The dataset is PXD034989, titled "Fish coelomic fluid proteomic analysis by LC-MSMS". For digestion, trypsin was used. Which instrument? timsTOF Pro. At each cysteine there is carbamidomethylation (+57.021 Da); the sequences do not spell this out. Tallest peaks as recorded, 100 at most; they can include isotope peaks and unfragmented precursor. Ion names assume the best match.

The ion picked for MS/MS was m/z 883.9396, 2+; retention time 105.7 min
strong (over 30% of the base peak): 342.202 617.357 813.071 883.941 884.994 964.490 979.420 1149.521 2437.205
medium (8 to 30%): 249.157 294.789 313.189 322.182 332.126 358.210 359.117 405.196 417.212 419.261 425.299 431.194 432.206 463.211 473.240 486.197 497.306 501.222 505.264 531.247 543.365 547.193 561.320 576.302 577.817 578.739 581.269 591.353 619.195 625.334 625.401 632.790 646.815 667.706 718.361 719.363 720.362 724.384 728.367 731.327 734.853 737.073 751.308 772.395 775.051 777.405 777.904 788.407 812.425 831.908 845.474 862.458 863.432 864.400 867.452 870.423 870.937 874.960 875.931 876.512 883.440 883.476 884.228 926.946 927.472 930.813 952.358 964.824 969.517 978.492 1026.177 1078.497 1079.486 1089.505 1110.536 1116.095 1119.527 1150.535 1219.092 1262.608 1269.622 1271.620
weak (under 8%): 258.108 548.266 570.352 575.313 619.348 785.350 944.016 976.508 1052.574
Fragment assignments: 405.196 y3 +EEK; 864.400 y8; 979.420 y9 +D; 1078.497 y10 +V; 1149.521 y11 +A; 1262.608 y12 +I; 342.202 b3 +LDI; 505.264 b4 +Y; 883.941 precursor^2+
Candidate: LDIYIAVDASDSVEEK
Confidence: good
Modified residues: none; Theoretical neutral mass: 1765.8622 Da